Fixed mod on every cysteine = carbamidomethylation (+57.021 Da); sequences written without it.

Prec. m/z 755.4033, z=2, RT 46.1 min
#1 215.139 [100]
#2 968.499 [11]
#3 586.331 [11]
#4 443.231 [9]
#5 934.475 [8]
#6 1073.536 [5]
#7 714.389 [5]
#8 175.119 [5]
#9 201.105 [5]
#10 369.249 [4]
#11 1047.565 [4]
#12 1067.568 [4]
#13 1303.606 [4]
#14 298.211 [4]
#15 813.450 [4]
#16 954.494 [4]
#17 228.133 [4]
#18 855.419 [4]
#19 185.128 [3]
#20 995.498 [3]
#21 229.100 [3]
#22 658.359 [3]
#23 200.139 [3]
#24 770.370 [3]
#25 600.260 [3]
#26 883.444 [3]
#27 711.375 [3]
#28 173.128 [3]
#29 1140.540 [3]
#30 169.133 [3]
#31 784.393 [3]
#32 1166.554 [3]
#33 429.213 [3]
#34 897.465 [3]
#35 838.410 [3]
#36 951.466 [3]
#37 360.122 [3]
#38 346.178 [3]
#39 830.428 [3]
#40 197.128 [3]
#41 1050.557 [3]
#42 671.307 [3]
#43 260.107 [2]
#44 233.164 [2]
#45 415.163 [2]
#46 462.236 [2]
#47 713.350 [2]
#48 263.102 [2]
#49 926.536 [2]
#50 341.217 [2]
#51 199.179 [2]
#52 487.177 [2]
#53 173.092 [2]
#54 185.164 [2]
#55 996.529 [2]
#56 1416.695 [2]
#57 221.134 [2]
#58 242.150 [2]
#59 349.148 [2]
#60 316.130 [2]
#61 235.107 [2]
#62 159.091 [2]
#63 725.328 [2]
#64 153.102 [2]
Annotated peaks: 215.139 y2, 968.499 b10, 443.231 y4, 201.105 int PM-28, 369.249 b4, 1067.568 b11, 298.211 b3, 185.128 b2, 229.100 int PM, 897.465 b9, 838.410 y8-18, 951.466 b10-17, 346.178 y3, 197.128 y2-18, 242.150 int ALG
Plausible peptides:
#1 LALALGDENAVPMPV, probability 0.99
Mods: none | Intensity explained: 52% | Backbone bonds with an ion: 8 of 14 | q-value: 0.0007 | Peptide ends: one end was not made by the enzyme | Residues the ladder does not order: L1-A2, L5-N9, P14-V15

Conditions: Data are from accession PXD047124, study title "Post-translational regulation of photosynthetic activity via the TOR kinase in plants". The material is from Nicotiana benthamiana. Sample details: material: leaf; treatment: AZD-8055 (TOR inhibitor); dose: 10 µM. Cleaved with trypsin. Mass spectrometer: Q Exactive. Fragmentation method: HCD.